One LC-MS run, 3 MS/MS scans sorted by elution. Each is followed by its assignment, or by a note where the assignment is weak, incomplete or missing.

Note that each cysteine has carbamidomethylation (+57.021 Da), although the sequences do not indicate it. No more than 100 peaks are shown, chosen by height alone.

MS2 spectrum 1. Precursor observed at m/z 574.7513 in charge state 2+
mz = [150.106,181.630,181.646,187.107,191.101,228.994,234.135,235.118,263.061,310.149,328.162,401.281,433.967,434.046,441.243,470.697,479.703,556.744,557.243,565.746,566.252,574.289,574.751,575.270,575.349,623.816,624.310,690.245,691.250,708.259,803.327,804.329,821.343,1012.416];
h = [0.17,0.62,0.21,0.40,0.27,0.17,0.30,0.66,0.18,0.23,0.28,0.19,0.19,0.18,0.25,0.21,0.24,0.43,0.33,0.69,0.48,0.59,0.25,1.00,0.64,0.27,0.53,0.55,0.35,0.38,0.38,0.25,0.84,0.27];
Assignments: 191.10 is y2 +TA; 328.16 is y3 +H; 441.24 is y4 +I; 235.12 is b2 +HP; 708.26 is b6; 821.34 is b7 +I; 479.70 is b8++ +H; 310.15 is y3-H2O; 690.25 is b6-H2O; 803.33 is b7-H2O; 470.70 is b8-H2O++; 565.75 is precursor-H2O++; 574.75 is precursor++; 566.25 is precursor-H2O++ isotope; 691.25 is b6-H2O isotope; 804.33 is b7-H2O isotope
Peptide call: HPNDEDIHTA [leaning, 80%] / another sequence or form [doubtful, 20%]
Neutral mass: 1147.488 Da

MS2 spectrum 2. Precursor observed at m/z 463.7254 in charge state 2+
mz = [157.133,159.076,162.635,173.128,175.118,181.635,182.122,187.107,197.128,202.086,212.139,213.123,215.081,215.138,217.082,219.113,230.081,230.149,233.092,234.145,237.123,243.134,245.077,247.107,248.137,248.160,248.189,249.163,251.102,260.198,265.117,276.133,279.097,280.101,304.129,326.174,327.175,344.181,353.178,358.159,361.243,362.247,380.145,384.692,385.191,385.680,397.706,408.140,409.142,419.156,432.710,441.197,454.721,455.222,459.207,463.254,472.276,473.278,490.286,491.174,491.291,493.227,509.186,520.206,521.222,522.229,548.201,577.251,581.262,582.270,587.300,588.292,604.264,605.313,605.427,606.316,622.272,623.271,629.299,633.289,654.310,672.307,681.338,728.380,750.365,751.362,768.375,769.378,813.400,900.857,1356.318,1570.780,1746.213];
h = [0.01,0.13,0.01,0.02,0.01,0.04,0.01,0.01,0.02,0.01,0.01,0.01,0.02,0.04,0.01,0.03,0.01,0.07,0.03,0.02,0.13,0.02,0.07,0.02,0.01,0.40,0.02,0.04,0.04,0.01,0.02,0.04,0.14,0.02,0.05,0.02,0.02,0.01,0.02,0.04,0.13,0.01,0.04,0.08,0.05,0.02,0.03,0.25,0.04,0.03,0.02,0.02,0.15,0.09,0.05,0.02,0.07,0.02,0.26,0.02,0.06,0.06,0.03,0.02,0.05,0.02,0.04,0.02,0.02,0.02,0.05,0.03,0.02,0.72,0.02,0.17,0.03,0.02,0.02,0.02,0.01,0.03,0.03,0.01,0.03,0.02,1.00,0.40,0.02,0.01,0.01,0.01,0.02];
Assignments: 248.16 is y2 +TK; 361.24 is y3 +I; 490.29 is y4 +E; 605.31 is y5 +D; 768.38 is y6 +Y; 384.69 is y6++; 159.08 is b2 +GT; 230.15 is y2-H2O; 472.28 is y4-H2O; 587.30 is y5-H2O; 588.29 is y5-NH3; 750.37 is y6-H2O; 304.13 is b3-H2O; 419.16 is b4-H2O; 548.20 is b5-H2O; 454.72 is precursor-H2O++; 197.13 is int. IT-H2O; 215.14 is int. IT; 217.08 is int. DE-CO; 237.12 is int. TY-CO; 243.13 is int. EI; 245.08 is int. DE; 247.11 is int. TY-H2O; 251.10 is int. YD-CO; 265.12 is int. TY; 279.10 is int. YD; 344.18 is int. EIT; 358.16 is int. DEI; 380.15 is int. TYD; 408.14 is int. YDE; 459.21 is int. DEIT; 509.19 is int. TYDE; 521.22 is int. YDEI; 249.16 is y2 isotope; 280.10 is int. YD isotope; 362.25 is y3 isotope; 385.19 is y6++ isotope; 409.14 is int. YDE isotope; 455.22 is precursor-H2O++ isotope; 473.28 is y4-H2O isotope; 491.29 is y4 isotope; 522.23 is int. YDEI isotope; 606.32 is y5 isotope; 769.38 is y6 isotope
Peptide call: GTYDEITK [confident, 99%]
Formula: C40H63N9O16 | Calculated mass: 925.4393 Da | Neutral mass: 925.436 Da | Cleavage: one end was not made by the enzyme

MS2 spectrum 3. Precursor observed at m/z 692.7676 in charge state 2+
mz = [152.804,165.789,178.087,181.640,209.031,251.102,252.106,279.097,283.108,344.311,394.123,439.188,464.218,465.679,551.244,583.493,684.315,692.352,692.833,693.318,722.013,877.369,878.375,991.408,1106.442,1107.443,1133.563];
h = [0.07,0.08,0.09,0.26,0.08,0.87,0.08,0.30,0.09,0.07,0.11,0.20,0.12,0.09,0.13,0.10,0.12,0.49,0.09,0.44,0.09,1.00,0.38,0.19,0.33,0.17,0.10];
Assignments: 464.22 is y4; 551.24 is y5 +S; 877.37 is y8 +PND; 439.19 is y8++; 991.41 is y9 +N; 1106.44 is y10 +D; 279.10 is b2 +DY; 394.12 is b3 +D; 251.10 is a2; 252.11 is a2 isotope; 878.38 is y8 isotope; 1107.44 is y10 isotope
Peptide call: DYDNPNDSGMEK [fairly confident, 90%]
Formula: C55H81N15O25S | Calculated mass: 1383.5249 Da | Neutral mass: 1383.521 Da | Cleavage: one end was not made by the enzyme

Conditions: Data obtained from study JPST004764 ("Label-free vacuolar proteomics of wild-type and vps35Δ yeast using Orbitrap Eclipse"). Sample: Saccharomyces cerevisiae. The study asks which proteins, especially retromer cargoes, accumulate in the vacuole when the retromer subunit Vps35 is missing. Vacuoles were isolated from wild-type and vps35 deletion budding yeast grown to stationary phase and compared by label-free proteomics. Recorded for this sample: strain: BY4741; material: isolated vacuoles; genotype: vps35 deletion; time: stationary phase. The proteins were cleaved with trypsin. Instrument: Orbitrap Eclipse, HCD.